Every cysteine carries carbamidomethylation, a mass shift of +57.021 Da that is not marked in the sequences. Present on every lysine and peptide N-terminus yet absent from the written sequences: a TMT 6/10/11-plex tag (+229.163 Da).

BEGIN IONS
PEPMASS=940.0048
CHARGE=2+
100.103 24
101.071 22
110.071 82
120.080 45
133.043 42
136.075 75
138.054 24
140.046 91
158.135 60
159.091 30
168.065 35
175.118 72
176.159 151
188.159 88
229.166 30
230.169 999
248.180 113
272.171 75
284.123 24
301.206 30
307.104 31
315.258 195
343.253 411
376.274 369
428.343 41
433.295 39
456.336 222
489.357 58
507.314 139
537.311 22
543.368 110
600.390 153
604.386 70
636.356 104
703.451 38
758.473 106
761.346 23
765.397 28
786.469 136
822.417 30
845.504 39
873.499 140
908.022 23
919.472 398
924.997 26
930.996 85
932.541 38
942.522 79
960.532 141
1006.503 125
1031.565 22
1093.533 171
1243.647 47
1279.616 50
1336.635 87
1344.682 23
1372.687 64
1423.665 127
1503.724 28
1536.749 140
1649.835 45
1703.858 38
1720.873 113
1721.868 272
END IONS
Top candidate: ILSGWSSPGEEMK, probability 0.99
Elemental formula: C78[13C]8H137N17[15N]2O25S | Monoisotopic mass: 1877.9963 Da | Error: -0.7 ppm | Bond coverage: 12 of 12 | Protein match: Uncharacterized protein (NEMVEDRAFT_v1g241826, A7RZS6)
Labelled peaks:
159.091 → Imm-W
230.169 → tag ion
284.123 → PGE internal
315.258 → a1+
343.253 → b1+
376.274 → y1+
428.343 → a2+
456.336 → b2+
507.314 → y2+
543.368 → b3+
600.390 → b4+
636.356 → y3+
758.473 → a5+
765.397 → y4+
786.469 → b5+
822.417 → y5+
845.504 → a6+
873.499 → b6+
919.472 → y6+
930.996 → prec-H2O++
932.541 → a7+
942.522 → b7-H2O+
960.532 → b7+
1006.503 → y7+
1093.533 → y8+
1243.647 → b10+
1279.616 → y9+
1336.635 → y10+
1372.687 → b11+
1423.665 → y11+
1503.724 → b12+
1536.749 → y12+

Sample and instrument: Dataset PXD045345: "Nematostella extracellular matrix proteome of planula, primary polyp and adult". The sample is from Nematostella vectensis. Recorded for this sample: material: decellularized mesoglea (extracellular matrix). Proteolysis: trypsin. Spectrometer: Q Exactive.